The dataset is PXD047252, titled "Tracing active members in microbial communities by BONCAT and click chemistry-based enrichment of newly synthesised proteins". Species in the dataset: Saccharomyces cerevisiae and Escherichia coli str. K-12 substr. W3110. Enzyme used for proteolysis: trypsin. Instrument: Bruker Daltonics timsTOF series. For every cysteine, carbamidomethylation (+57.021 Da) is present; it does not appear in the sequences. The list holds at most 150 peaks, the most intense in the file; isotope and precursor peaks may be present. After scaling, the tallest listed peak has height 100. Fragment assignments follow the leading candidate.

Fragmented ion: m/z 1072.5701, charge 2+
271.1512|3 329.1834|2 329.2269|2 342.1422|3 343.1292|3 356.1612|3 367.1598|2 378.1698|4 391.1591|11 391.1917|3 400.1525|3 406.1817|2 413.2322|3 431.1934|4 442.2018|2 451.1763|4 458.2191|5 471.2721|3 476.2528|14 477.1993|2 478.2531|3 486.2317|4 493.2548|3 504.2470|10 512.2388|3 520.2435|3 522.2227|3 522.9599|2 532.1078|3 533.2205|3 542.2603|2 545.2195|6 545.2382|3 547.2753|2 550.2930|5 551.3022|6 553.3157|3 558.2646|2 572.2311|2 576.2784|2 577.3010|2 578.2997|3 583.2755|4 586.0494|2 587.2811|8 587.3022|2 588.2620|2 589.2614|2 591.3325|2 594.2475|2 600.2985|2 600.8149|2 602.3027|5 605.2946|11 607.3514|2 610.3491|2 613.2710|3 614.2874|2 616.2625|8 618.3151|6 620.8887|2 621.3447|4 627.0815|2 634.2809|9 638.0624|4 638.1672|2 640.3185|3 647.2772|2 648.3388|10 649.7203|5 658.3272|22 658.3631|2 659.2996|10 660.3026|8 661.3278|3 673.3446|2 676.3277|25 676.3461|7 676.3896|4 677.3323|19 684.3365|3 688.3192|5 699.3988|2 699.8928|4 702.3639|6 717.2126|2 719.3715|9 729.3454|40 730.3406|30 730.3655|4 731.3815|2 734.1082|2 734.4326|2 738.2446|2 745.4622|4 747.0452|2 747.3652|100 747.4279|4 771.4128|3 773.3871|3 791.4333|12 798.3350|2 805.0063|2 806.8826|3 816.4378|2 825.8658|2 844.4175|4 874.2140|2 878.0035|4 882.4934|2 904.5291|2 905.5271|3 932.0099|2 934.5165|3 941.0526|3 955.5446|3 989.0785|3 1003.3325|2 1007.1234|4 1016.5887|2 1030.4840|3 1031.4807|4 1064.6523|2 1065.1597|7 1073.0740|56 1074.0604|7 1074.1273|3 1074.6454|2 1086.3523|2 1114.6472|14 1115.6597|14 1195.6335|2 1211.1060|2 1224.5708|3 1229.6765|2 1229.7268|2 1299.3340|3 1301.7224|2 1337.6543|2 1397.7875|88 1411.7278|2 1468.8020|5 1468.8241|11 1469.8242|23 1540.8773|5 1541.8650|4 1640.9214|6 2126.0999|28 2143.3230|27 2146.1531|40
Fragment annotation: 747.3652: b7 | 1397.7875: y13 | 729.3454: b7-H2O | 676.3277: b6 | 658.3272: b6-H2O | 677.3323: b6 isotope | 476.2528: a4 | 1114.6472: y10 | 1115.6597: y10 isotope | 791.4333: y7 | 1468.8241: y14 | 605.2946: b5 | 391.1591: b3 | 659.2996: b6-NH3 | 504.2470: b4 | 648.3388: a6 | 719.3715: a7 | 660.3026: b6-NH3 isotope | 587.2811: b5-H2O | 1640.9214: y16 | 550.2930: y4 | 844.4175: b8 | 621.3447: y5 | 486.2317: b4-H2O | 934.5165: y18++ | 1030.4840: b10 | 577.3010: a5 | 699.3988: y13++ | 1229.6765: y11 | 904.5291: y8 | 588.2620: b5-NH3 | 329.1834: int NIT | 734.4326: y6
Candidates, best first:
1) FENITAAPADPILGLADLFR, 99%
Formula: C99H154N24O29 | Monoisotopic mass: 2143.1314 Da | Precursor error: -2.7 ppm | Cleavages seen: 14 of 19 | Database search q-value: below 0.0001 | Precursor neutral mass: 2143.126 Da | Residues whose order the peaks leave open: F1-E2, P11-I12, D17-R20